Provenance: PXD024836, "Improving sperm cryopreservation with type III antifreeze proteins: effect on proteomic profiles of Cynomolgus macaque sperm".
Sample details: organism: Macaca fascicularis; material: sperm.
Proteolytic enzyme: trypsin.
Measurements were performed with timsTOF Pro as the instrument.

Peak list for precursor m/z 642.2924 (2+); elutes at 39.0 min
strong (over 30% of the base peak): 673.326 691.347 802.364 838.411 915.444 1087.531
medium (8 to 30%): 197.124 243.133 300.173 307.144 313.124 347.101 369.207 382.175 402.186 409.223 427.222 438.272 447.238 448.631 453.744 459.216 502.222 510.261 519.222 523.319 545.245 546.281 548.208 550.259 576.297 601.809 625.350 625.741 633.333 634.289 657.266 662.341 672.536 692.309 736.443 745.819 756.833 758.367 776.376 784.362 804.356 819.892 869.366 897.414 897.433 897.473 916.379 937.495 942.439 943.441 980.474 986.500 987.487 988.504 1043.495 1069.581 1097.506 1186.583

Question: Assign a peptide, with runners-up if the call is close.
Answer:
#1 GEC(+57.02)VFPFHYK - near certain, 99%

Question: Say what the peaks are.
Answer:
y_3	447.238
y_5	691.347
y_6	838.411
y_7	937.495
y_8	1097.506
b_3	347.101

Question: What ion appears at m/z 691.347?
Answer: mz=691.347; ion=y_5; description=the last 5 residues (PFHYK), charge 1+

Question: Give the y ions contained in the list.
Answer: y3, y5, y6, y7 and y8.